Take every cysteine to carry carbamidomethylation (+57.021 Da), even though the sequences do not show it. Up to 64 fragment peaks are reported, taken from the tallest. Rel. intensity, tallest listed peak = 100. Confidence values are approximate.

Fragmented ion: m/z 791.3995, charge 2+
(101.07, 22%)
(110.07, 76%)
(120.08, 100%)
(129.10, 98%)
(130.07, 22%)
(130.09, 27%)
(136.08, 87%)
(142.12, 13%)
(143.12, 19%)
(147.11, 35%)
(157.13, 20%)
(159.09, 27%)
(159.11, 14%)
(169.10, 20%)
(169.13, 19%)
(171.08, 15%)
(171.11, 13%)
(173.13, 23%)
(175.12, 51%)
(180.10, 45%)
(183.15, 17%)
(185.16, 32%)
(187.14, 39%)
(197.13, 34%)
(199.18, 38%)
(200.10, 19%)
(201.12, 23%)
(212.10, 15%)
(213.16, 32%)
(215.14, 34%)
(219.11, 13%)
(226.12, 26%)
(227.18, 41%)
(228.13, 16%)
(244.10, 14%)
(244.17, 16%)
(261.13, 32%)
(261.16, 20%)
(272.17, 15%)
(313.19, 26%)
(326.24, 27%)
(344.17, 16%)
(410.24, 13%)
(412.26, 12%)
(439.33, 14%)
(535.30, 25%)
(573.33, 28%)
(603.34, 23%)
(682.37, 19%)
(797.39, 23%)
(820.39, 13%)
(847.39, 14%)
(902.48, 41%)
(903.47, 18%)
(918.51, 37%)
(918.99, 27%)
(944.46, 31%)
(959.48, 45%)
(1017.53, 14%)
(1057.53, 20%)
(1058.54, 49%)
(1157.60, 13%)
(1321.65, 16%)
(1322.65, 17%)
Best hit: IM(ox)TYLFDFPHGPK
Confidence: firm, 99%
Other candidates: none found
Modified residues: oxidation on M2
Chemical formula: C76H108N16O19S
Calculated monoisotopic mass: 1580.7697 Da
Precursor error: +9.3 ppm
Intensity explained: 37%
Backbone bonds with an ion: 8 of 12
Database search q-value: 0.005
Protein: Cytosolic purine 5'-nucleotidase (NT5C2, P49902)
Taxon: Homo sapiens
Measured neutral mass: 1580.784 Da
Matched peaks: 110.07 [imm. H] | 120.08 [imm. F] | 129.10 [y(1)-H2O+] | 130.09 [y(1)-NH3+] | 136.08 [imm. Y] | 147.11 [y(1)+] | 197.13 [b(2)-CH4SO+] | 244.17 [y(2)+] | 261.13 [b(2)+] | 344.17 [b(3)-H2O+] | 535.30 [y(5)+] | 682.37 [y(6)+] | 797.39 [y(7)+] | 944.46 [y(8)+] | 1057.53 [y(9)+] | 1321.65 [y(11)+] | 1322.65 [y(11)+ isotope]

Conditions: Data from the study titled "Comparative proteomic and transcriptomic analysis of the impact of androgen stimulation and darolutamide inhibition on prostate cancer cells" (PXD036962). The sample was taken from Homo sapiens. Experimental condition: strain: VCaP; material: prostate cancer cell line. Digestion of the proteins employed trypsin. Fragment spectra were generated by HCD and measured on Q Exactive Plus.